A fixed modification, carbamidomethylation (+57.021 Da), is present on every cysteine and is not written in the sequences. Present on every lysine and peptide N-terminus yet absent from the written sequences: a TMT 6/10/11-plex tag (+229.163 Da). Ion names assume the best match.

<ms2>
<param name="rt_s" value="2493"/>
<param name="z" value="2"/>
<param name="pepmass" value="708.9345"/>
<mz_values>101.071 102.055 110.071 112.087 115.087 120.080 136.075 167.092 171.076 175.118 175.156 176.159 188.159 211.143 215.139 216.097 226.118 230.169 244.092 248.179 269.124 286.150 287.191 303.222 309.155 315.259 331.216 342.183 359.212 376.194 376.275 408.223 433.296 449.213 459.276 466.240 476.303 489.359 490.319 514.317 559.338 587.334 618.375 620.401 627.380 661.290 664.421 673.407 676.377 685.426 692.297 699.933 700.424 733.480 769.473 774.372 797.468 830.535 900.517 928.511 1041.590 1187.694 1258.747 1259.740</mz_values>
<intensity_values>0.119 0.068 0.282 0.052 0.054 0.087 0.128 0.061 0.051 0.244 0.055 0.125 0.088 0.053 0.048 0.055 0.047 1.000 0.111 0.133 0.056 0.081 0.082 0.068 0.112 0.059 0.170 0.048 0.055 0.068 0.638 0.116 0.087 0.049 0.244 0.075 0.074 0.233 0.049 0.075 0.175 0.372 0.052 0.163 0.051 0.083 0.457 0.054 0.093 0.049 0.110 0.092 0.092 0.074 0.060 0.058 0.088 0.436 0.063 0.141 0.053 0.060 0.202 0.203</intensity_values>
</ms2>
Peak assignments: 376.275 -> y1 +K, 489.359 -> y2 +L, 620.401 -> y3 +M, 733.480 -> y4 +L, 830.535 -> y5 +P, 331.216 -> b1 +T, 459.276 -> b2 +Q, 587.334 -> b3 +Q, 797.468 -> b5 +PL, 928.511 -> b6 +M, 1041.590 -> b7 +L, 303.222 -> a1, 559.338 -> a3, 769.473 -> a5, 900.517 -> a6, 699.933 -> precursor-H2O^2, 700.424 -> precursor-NH3^2, 342.183 -> int PLM, 101.071 -> imm(Q), 230.169 -> whole tag
Suggested sequence: TQQPLMLK
Est. probability: 99%
PTMs: only the fixed ones | Elemental formula: C58[13C]8H115N13[15N]2O16S | Calculated monoisotopic mass: 1415.8576 Da | Precursor mass error: -2.2 ppm | Intensity explained: 50% | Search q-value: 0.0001 | From protein: Tubulin-specific chaperone E (TBCE, Q15813) | Position in protein: 435-442 | Species: Homo sapiens | Order not fixed by the main ion series: none

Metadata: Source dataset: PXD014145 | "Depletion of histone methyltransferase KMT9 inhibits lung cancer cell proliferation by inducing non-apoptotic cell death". The analysed material came from Homo sapiens. Conditions of this sample: strain: A549; material: cells; time: 3 days after transfection; medium: DMEM with 10% fetal calf serum; mixed conditions: siControl and siKMT9alpha knock-down, 4 replicates each. Peptides were produced with trypsin as the protease. These are HCD spectra acquired on Q Exactive.